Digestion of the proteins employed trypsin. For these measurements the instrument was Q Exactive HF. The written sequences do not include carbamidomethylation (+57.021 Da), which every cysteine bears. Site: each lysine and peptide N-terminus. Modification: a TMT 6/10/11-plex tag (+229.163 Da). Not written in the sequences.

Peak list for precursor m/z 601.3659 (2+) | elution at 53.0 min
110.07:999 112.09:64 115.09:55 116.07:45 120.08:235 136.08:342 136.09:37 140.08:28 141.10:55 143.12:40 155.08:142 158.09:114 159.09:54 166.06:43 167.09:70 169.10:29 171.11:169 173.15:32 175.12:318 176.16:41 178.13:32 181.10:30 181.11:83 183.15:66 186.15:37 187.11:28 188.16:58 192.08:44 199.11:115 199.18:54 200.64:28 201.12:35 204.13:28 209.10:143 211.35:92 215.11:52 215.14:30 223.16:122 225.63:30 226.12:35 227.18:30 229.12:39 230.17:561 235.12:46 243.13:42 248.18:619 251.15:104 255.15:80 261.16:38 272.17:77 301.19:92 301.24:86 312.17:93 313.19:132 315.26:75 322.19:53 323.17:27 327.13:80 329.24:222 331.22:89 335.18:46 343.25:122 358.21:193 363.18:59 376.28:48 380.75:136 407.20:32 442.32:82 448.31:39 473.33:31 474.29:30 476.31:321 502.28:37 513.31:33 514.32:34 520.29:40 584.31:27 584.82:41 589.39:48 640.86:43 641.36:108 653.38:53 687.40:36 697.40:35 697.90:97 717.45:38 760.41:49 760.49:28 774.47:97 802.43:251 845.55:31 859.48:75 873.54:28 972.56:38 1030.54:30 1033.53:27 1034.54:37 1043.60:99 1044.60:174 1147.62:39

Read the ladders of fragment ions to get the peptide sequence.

The uncharged mass of the precursor at m/z 601.3659 (2+) is 1200.717 Da.

y-ion ladder, read starting at the C-terminus, from H2O plus a proton (19.018):
y1 175.12: +156.10 = R
y2 272.17: +97.05 = P
y? 760.41: +488.24 = residues left unassigned
y? 859.48: +99.07 = V
Remainder from the last y ion to MH+: 342.24 = L/I with the terminal +229.16

The b-ion series, read from the N-terminus, with a start of 1.007 (one proton):
b1 343.25: +342.24 = L/I with the terminal +229.16
b2 442.32: +99.07 = V
b3 589.39: +147.07 = F
b4 717.45: +128.06 = Q
b5 774.47: +57.02 = G
b6 873.54: +99.07 = V
Last b ion to MH+ minus water: 310.17 = residues left unassigned

From b 873.54, y 272.17 and the neutral mass: 57.02 = G

Spectrum assigned to LVFQGVGPR (calc. 1200.718 Da). Caveat: nothing in these steps tells L from I.

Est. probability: 0.99
Peak assignments: 175.12 [y1], 272.17 [y2], 760.41 [y7], 859.48 [y8], 343.25 [b1], 442.32 [b2], 589.39 [b3], 717.45 [b4], 774.47 [b5], 873.54 [b6], 158.09 [y1-NH3], 255.15 [y2-NH3], 312.17 [y3-NH3], 315.26 [a1], 845.55 [a6], 112.09 [immonium R-NH3], 120.08 [immonium F], 230.17 [cleaved tag]